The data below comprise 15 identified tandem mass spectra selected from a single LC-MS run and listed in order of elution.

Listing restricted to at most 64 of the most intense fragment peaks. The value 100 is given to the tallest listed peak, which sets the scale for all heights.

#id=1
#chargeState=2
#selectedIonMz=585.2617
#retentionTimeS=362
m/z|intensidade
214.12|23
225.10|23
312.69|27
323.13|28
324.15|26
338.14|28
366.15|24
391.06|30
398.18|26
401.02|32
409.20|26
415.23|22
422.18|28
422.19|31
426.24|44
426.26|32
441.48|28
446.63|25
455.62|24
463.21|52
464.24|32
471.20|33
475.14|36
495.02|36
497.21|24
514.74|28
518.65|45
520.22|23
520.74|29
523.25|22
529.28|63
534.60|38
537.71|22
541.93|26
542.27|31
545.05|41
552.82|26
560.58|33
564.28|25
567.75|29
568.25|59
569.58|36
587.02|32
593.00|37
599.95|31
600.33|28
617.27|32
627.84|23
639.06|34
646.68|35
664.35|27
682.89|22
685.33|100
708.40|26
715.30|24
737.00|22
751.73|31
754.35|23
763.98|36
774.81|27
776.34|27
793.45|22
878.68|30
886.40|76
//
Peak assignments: 426.24 y4, 685.33 y7 +SGD, 886.40 y10 +GGS, 520.74 y12 2+ +PG, 754.35 y8-H2O, 463.21 y11-H2O 2+
Peptide: EPGGGSSGDGRPP 0.90
Formula: C46H72N16O20
Matched intensity: 16%
Bonds covered: 4 of 12
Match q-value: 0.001
Organism: Mus musculus
Measured neutral mass: 1168.509 Da

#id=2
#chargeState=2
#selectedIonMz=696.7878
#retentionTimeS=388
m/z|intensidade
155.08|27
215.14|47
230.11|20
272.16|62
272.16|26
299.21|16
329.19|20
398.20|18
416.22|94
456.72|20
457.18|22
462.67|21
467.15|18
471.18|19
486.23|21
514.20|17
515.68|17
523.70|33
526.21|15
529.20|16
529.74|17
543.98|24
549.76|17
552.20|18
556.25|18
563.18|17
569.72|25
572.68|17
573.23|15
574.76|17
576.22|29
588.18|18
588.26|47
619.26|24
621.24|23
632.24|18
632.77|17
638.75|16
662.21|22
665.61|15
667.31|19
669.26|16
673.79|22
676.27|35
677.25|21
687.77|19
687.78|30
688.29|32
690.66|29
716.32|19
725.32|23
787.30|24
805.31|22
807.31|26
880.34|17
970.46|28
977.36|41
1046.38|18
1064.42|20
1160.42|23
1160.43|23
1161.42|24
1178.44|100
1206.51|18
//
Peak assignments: 215.14 y2 +PV, 272.16 y3 +G, 329.19 y4 +G, 416.22 y5 +S, 588.26 y7 +GD, 716.32 y8 +Q, 1206.51 y13, 677.25 b7, 805.31 b8 +Q, 977.36 b10 +GD, 1178.44 b13 +SGG, 398.20 y5-H2O, 787.30 b8-H2O, 1046.38 b11-H2O, 523.70 b11-H2O 2+, 552.20 b12-H2O 2+, 1160.42 b13-H2O, 1161.42 b13-NH3, 687.78 precursor-H2O 2+, 688.29 precursor-NH3 2+
Peptide: EGGKDSCQGDSGGPV 0.99
Formula: C53H85N17O25S
Matched intensity: 42%
Bonds covered: 7 of 14
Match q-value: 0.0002
Measured neutral mass: 1391.561 Da

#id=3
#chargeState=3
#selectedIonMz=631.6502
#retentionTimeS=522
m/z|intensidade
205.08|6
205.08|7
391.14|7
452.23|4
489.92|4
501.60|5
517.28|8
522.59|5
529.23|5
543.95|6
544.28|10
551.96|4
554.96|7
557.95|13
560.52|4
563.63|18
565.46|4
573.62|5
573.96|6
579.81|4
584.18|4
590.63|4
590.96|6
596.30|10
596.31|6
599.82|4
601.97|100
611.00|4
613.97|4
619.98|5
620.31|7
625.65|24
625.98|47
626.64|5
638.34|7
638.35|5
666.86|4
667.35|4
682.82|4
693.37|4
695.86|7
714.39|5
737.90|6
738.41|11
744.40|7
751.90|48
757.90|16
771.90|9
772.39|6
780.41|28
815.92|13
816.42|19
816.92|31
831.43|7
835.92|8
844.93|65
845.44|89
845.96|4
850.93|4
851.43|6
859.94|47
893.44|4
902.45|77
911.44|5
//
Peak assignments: 205.08 y2 +DA, 391.14 y4 +GE, 744.40 y14 2+, 816.42 y16 2+ +GS, 859.94 y17 2+ +S, 573.62 y17 3+, 517.28 b10 2+, 638.34 b12 2+ +EL, 666.86 b13 2+ +G, 751.90 b15 2+ +GL, 780.41 b16 2+ +G, 844.93 b17 2+ +E, 902.45 b18 2+ +D, 850.93 y17-H2O 2+, 851.43 y17-NH3 2+, 771.90 b16-NH3 2+, 835.92 b17-H2O 2+, 893.44 b18-H2O 2+, 625.65 precursor-H2O 3+, 625.98 precursor-NH3 3+, 573.96 y17 3+ isotope, 816.92 y16 2+ isotope, 845.44 b17 2+ isotope
Peptide: SSSGSSKQRKELGGLGEDA 0.99
Formula: C75H129N25O32
Matched intensity: 61%
Bonds covered: 10 of 18
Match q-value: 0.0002
Organism: Mus musculus
Measured neutral mass: 1891.929 Da

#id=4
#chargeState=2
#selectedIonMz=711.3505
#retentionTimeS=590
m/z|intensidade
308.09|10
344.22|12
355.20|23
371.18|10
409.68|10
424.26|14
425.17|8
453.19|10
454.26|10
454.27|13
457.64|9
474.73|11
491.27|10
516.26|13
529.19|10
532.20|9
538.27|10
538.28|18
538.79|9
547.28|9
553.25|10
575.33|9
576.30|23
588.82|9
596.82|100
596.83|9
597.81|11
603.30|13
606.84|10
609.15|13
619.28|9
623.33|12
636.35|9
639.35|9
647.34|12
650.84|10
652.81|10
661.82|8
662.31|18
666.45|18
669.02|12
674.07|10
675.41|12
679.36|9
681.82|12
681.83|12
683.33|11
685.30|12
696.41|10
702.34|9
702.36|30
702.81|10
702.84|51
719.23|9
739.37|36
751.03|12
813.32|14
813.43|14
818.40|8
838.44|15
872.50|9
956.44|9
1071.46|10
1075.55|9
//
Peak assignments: 576.30 y6, 739.37 y7 +Y, 838.44 y8 +V, 596.82 y11 2+ +PEK, 683.33 b6, 652.81 b12 2+, 702.34 precursor-H2O 2+, 702.84 precursor-NH3 2+, 355.20 internal PEK, 454.27 internal PEKV
Peptide: NDPEKVYGSGEKV 0.90
Formula: C61H96N16O23
Matched intensity: 33%
Bonds covered: 5 of 12
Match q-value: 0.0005
Organism: Mus musculus
Measured neutral mass: 1420.686 Da

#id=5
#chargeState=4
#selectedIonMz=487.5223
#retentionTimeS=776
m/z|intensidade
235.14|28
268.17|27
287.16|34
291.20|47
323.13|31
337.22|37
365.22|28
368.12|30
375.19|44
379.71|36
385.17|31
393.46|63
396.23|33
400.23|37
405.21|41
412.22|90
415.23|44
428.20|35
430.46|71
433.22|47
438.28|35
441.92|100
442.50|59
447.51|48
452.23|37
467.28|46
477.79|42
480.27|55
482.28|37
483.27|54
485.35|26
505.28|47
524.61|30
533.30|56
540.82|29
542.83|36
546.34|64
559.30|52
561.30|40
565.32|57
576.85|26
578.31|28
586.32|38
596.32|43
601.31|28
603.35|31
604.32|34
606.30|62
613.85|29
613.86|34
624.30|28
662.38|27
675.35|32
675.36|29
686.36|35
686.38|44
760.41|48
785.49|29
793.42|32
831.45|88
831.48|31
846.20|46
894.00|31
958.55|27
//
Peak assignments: 760.41 y7, 831.45 y8 +A, 480.27 y9 2+ +K, 565.32 y11 2+ +AV, 613.86 y12 2+ +P, 662.38 y13 2+ +P, 441.92 y13 3+, 624.30 b6, 686.36 y6-NH3, 412.22 b4-H2O, 606.30 b6-H2O, 483.27 precursor-NH3 4+, 365.22 internal PPAV
Peptide: ETKAGHPPAVKAGGMRIVQ 0.90
Formula: C84H143N27O24S
Matched intensity: 27%
Bonds covered: 6 of 18
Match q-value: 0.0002
Organism: Mus musculus
Measured neutral mass: 1946.060 Da

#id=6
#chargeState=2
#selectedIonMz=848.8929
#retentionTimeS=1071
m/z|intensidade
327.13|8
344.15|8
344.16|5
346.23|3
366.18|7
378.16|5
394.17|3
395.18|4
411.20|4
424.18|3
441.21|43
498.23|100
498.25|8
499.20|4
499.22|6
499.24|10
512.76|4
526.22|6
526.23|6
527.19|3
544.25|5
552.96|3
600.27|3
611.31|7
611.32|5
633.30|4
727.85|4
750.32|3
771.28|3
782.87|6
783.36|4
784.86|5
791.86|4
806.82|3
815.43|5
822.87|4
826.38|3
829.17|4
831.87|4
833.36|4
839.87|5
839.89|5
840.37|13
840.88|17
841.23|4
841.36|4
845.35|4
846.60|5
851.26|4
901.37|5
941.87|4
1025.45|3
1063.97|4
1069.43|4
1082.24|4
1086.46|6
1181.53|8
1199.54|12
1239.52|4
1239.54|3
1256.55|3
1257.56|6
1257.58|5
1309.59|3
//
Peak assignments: 344.16 y3 +PNN, 441.21 y4 +P, 498.23 y5 +G, 611.31 y6 +I, 727.85 y13 2+, 784.86 y14 2+ +N, 1086.46 b9, 1199.54 b10 +I, 600.27 b10 2+, 1256.55 b11 +G, 782.87 b14 2+ +PPN, 327.13 y3-NH3, 424.18 y4-NH3, 411.20 b4-NH3, 526.22 b5-NH3, 1069.43 b9-NH3, 1181.53 b10-H2O, 1239.54 b11-NH3, 839.89 precursor-H2O 2+, 840.37 precursor-NH3 2+, 366.18 internal GPPN, 840.88 precursor-NH3 2+ isotope
Peptide: QNGKDQNDWIGPPNN 0.99
Formula: C71H105N23O26
Matched intensity: 60%
Bonds covered: 7 of 14
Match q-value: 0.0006
Measured neutral mass: 1695.771 Da

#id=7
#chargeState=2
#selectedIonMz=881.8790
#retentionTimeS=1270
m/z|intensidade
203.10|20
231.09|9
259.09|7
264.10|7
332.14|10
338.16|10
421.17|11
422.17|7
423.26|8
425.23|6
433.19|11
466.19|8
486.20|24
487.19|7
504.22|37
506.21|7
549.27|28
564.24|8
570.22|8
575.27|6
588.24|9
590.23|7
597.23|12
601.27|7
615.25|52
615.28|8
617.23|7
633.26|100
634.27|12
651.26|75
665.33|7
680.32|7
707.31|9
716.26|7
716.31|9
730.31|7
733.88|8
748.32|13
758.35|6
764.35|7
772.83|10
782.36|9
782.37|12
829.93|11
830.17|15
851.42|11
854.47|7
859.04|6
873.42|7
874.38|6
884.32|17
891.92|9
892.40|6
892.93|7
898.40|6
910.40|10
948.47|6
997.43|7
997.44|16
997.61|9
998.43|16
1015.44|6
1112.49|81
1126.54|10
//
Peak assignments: 203.10 y2 +SP, 332.14 y3 +E, 433.19 y4 +T, 564.24 y5 +M, 1015.44 y9, 1112.49 y10 +P, 421.17 b4, 651.26 b6 +TE, 748.32 b7 +P, 997.43 y9-H2O, 504.22 b5-H2O, 633.26 b6-H2O, 730.31 b7-H2O, 486.20 internal PEQM
Peptide: STMTTEPPPEQMTESP 0.90
Formula: C72H115N17O30S2
Matched intensity: 45%
Bonds covered: 7 of 15
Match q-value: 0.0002
Organism: Mus musculus
Measured neutral mass: 1761.743 Da

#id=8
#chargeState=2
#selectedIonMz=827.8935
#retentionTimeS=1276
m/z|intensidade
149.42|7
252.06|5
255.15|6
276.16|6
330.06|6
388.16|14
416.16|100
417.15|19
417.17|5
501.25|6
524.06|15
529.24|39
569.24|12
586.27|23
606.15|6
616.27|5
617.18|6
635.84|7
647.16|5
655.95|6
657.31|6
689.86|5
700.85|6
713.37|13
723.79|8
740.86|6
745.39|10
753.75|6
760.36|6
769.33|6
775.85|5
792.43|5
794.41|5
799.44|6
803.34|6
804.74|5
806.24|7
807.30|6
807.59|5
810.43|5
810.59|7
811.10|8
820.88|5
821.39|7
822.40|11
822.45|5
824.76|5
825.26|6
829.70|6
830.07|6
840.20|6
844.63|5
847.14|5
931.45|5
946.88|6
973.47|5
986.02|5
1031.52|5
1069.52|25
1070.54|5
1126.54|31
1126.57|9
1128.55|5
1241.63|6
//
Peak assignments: 276.16 y2 +KE, 1069.52 y10, 1126.54 y11 +G, 713.37 y13 2+ +WI, 416.16 b3 +NDW, 529.24 b4 +I, 586.27 b5 +G, 569.24 b5-NH3, 388.16 a3, 501.25 a4
Peptide: NDWIGPPNNNGVTKE 0.90
Formula: C71H107N21O25
Matched intensity: 44%
Bonds covered: 5 of 14
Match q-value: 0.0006
Measured neutral mass: 1653.772 Da

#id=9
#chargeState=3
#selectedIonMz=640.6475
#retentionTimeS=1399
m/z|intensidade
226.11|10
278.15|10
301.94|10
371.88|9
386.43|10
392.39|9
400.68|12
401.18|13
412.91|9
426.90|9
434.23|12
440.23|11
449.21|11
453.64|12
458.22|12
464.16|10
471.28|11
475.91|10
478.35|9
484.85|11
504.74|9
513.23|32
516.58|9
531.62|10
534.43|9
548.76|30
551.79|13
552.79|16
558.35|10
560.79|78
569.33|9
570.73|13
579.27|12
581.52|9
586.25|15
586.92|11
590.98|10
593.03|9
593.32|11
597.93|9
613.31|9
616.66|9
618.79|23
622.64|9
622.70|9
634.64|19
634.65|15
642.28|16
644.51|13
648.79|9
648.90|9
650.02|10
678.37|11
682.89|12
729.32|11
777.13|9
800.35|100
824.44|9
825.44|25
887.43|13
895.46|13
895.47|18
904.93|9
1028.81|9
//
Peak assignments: 824.44 y7, 895.47 y8 +A, 560.79 y10 2+ +PQ, 729.32 b7, 800.35 b8 +A, 400.68 b8 2+, 449.21 b9 2+ +P, 513.23 b10 2+ +Q, 548.76 b11 2+ +A, 887.43 b17 2+, 551.79 y10-H2O 2+, 618.79 b13-H2O 2+, 634.65 precursor-H2O 3+
Peptide: SERDSPGAPQAGTMKFLQ 0.90
Formula: C81H130N24O28S
Matched intensity: 40%
Bonds covered: 6 of 17
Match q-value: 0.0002
Organism: Mus musculus
Measured neutral mass: 1918.921 Da

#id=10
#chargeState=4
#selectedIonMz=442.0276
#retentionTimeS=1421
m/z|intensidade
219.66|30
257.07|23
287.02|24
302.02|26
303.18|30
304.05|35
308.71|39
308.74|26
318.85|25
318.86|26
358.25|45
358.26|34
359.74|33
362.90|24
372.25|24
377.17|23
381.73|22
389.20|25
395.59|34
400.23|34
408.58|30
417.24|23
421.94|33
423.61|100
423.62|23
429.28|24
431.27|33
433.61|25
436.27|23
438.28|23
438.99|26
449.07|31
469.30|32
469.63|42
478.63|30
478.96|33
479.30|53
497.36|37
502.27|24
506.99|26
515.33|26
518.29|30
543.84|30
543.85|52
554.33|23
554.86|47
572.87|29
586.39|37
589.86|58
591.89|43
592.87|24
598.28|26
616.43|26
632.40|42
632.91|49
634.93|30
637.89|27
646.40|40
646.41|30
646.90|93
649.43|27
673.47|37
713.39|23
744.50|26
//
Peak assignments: 497.36 b4, 372.25 b6 2+ +FV, 515.33 b9 2+ +GTK, 543.85 b10 2+ +G, 362.90 b10 3+, 478.63 b13 3+ +IPH, 478.96 b13 3+ isotope, 479.30 b13 3+ 2nd isotope
Peptide: VRKIFVGTKGIPHLVT 0.90
Formula: C83H141N23O19
Matched intensity: 13%
Bonds covered: 5 of 15
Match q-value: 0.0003
Organism: Mus musculus
Measured neutral mass: 1764.081 Da

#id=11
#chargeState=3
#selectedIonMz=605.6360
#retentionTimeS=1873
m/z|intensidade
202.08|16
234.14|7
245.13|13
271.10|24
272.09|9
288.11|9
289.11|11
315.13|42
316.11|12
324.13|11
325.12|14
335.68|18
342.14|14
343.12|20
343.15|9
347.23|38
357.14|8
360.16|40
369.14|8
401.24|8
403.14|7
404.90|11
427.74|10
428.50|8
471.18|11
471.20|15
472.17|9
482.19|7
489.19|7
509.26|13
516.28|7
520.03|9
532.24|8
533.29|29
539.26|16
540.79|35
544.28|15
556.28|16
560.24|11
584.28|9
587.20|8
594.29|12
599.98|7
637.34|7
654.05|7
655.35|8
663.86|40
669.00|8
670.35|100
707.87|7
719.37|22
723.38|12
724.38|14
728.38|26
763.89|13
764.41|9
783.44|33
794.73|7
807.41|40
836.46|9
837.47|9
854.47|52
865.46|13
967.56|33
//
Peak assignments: 347.23 y3 +SKL, 533.29 y5 +AD, 670.35 y6 +H, 335.68 y6 2+, 783.44 y7 +I, 854.47 y8 +A, 427.74 y8 2+, 967.56 y9 +I, 663.86 y12 2+ +DPF, 728.38 y13 2+ +E, 763.89 y14 2+ +A, 807.41 y15 2+ +S, 202.08 b2 +SN, 289.11 b3 +S, 360.16 b4 +A, 489.19 b5 +E, 836.46 y8-H2O, 655.35 y12-NH3 2+, 719.37 y13-H2O 2+, 271.10 b3-H2O, 272.09 b3-NH3, 342.14 b4-H2O, 343.12 b4-NH3, 471.18 b5-H2O, 472.17 b5-NH3, 587.20 b6-NH3, 245.13 internal PF, 316.11 internal AED, 324.13 internal HAD, 403.14 internal SAED, 837.47 y8-H2O isotope
Peptide: SNSAEDPFIAIHADSKL 0.99
Formula: C79H123N21O28
Matched intensity: 64%
Bonds covered: 10 of 16
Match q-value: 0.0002
Measured neutral mass: 1813.886 Da

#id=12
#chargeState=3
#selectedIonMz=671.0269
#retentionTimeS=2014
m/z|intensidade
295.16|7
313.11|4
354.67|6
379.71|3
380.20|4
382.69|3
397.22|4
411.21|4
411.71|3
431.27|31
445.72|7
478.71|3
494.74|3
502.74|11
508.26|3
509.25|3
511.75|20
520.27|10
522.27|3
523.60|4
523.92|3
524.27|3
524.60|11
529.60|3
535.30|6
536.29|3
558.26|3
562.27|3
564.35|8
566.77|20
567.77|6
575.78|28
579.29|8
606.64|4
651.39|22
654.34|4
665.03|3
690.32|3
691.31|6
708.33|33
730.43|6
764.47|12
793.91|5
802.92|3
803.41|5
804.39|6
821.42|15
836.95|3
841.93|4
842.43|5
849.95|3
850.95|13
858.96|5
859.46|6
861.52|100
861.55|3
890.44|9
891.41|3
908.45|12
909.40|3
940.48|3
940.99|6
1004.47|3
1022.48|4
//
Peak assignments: 295.16 y2 +YL, 564.35 y4 +RL, 651.39 y5 +S, 764.47 y6 +L, 861.52 y7 +P, 431.27 y7 2+, 508.26 b4, 579.29 b5 +A, 708.33 b6 +E, 354.67 b6 2+, 821.42 b7 +I, 411.21 b7 2+, 908.45 b8 +S, 511.75 b9 2+ +N, 575.78 b10 2+ +Q, 858.96 b15 2+, 562.27 b5-NH3, 690.32 b6-H2O, 691.31 b6-NH3, 803.41 b7-H2O, 804.39 b7-NH3, 890.44 b8-H2O, 891.41 b8-NH3, 445.72 b8-H2O 2+, 502.74 b9-H2O 2+, 566.77 b10-H2O 2+, 793.91 b14-NH3 2+, 849.95 b15-H2O 2+, 730.43 internal PLSRLY, 859.46 b15 2+ isotope
Peptide: QIHEAEISNQPLSRLYL 0.99
Formula: C89H143N25O28
Matched intensity: 74%
Bonds covered: 11 of 16
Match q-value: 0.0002
Organism: Mus musculus
Measured neutral mass: 2010.059 Da

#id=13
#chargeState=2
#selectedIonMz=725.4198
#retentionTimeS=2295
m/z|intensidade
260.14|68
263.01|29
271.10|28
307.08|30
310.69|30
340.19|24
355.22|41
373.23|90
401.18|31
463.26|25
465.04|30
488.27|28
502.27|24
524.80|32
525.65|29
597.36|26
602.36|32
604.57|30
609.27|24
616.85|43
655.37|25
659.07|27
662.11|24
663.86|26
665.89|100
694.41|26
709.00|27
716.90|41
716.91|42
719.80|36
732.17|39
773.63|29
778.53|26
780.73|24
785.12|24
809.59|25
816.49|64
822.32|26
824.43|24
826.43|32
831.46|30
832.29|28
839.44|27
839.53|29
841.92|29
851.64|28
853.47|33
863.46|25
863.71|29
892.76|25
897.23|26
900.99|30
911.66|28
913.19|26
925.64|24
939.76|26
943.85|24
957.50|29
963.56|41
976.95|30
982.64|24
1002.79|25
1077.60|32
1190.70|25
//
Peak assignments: 816.49 y8, 963.56 y9 +F, 1077.60 y10 +N, 1190.70 y11 +L, 260.14 b2 +MK, 373.23 b3 +L, 665.89 b12 2+, 355.22 b3-H2O, 716.90 precursor-NH3 2+
Peptide: MKLNFSGLRALVT 0.90
Formula: C65H112N18O17S
Matched intensity: 24%
Bonds covered: 5 of 12
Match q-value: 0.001
Organism: Mus musculus
Measured neutral mass: 1448.825 Da

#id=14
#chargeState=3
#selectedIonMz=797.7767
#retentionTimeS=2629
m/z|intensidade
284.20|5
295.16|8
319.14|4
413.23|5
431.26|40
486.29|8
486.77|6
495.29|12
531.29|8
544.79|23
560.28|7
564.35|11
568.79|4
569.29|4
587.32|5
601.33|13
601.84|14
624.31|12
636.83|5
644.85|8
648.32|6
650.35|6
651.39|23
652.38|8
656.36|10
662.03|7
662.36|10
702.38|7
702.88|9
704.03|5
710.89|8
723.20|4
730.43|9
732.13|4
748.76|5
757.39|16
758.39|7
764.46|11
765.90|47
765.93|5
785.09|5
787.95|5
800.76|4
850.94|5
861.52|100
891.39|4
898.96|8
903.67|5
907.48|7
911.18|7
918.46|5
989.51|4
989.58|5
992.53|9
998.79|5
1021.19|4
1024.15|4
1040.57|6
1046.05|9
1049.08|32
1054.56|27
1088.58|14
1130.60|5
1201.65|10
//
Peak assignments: 295.16 y2 +YL, 564.35 y4 +RL, 651.39 y5 +S, 764.46 y6 +L, 861.52 y7 +P, 431.26 y7 2+, 989.58 y8 +Q, 495.29 y8 2+, 652.38 y11 2+ +ISN, 1054.56 y18 2+, 284.20 b3 +GLL, 1088.58 b10, 544.79 b10 2+, 1201.65 b11 +I, 601.33 b11 2+, 644.85 b12 2+ +S, 765.90 b14 2+ +NQ, 992.53 b18 2+, 1049.08 b19 2+ +L, 1130.60 b20 2+ +Y, 486.29 y8-H2O 2+, 587.32 y10-NH3 2+, 1046.05 y18-NH3 2+, 757.39 b14-NH3 2+, 1040.57 b19-NH3 2+, 730.43 internal PLSRLY, 601.84 b11 2+ isotope
Peptide: GLLPQIHEAEISNQPLSRLYL 0.99
Formula: C108H175N29O32
Matched intensity: 68%
Bonds covered: 12 of 20
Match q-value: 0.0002
Organism: Mus musculus
Measured neutral mass: 2390.308 Da

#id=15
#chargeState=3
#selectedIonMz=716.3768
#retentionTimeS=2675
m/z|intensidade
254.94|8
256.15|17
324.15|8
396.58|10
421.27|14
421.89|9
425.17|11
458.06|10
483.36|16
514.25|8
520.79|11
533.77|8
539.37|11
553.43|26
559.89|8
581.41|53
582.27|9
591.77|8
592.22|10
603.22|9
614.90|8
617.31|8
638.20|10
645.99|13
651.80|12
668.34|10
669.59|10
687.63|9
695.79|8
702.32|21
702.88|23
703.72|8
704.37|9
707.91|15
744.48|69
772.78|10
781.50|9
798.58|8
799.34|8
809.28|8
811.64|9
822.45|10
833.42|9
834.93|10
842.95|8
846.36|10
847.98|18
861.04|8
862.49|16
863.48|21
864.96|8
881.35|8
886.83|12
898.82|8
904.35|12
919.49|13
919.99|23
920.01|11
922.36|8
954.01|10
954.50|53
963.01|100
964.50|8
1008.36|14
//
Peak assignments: 425.17 y4, 702.32 y11 2+, 581.41 b5, 744.48 b6 +Y, 421.27 b7 2+ +P, 919.49 b14 2+, 963.01 b15 2+ +S, 954.01 b15-H2O 2+, 954.50 b15-NH3 2+, 919.99 b14 2+ isotope
Peptide: RLLVVYPWTQRYFDSFG 0.90
Formula: C104H147N25O25
Matched intensity: 39%
Bonds covered: 6 of 16
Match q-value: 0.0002
Measured neutral mass: 2146.109 Da

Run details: Sample origin: Mus musculus. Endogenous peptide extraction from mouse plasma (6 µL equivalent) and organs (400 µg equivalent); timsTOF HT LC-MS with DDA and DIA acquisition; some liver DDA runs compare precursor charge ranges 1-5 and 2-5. Recorded for this sample: material: pancreas; extract: endogenous peptide extract. No protease was used to prepare these peptides. Acquired on timsTOF HT.